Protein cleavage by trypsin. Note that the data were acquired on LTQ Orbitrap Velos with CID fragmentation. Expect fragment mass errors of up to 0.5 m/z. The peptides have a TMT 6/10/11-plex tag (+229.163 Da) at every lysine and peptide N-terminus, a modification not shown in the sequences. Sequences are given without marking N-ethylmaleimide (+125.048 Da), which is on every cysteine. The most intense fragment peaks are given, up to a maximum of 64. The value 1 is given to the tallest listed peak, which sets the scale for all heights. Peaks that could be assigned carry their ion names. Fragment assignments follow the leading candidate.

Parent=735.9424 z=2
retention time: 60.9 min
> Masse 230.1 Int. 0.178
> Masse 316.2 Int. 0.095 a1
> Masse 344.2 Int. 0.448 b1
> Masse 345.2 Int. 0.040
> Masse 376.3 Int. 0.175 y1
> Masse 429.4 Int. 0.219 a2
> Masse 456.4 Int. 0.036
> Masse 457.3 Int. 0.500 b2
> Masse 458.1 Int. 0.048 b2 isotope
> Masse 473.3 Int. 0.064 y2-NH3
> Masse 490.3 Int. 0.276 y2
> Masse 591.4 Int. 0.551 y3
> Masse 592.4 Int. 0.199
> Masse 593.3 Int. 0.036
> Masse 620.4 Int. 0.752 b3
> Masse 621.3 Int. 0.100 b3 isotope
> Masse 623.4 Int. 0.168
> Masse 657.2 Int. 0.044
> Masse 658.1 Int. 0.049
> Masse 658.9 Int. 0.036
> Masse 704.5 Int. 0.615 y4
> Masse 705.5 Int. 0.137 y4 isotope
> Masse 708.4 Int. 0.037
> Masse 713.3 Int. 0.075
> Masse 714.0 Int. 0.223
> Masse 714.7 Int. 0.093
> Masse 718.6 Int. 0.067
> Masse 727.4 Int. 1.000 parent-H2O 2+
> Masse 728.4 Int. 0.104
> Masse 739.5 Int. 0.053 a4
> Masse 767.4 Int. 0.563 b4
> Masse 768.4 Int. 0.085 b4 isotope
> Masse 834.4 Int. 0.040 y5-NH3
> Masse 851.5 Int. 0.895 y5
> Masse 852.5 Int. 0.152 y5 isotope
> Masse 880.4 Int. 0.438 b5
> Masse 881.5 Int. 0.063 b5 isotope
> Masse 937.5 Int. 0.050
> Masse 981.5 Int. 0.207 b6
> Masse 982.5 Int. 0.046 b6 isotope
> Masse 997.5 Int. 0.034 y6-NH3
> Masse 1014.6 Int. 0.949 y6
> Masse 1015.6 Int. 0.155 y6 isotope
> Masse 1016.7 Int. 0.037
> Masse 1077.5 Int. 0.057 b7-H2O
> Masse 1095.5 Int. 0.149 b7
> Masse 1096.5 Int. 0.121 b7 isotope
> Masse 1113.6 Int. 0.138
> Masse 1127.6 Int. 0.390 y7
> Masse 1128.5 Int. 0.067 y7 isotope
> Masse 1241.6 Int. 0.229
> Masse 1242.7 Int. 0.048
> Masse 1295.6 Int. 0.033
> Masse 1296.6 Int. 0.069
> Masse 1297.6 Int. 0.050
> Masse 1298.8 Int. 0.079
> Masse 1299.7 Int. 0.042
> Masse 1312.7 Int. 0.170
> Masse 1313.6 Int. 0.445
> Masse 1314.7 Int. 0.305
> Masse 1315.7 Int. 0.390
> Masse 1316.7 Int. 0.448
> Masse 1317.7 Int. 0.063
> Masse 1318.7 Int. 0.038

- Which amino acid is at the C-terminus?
  It is lysine (K).

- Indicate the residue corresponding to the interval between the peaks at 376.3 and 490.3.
  The distance between the peaks is 114.0, which fits the residue mass of asparagine (N), 114.0.

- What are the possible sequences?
  #1 NLYFLTNK [near certain]

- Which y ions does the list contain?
  y1, y2, y3, y4, y5, y6 and y7.

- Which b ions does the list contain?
  b1, b2, b3, b4, b5, b6 and b7.

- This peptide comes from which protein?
  Protein EFR3 homolog A (Efr3a, Q8BG67), residues 655 to 662.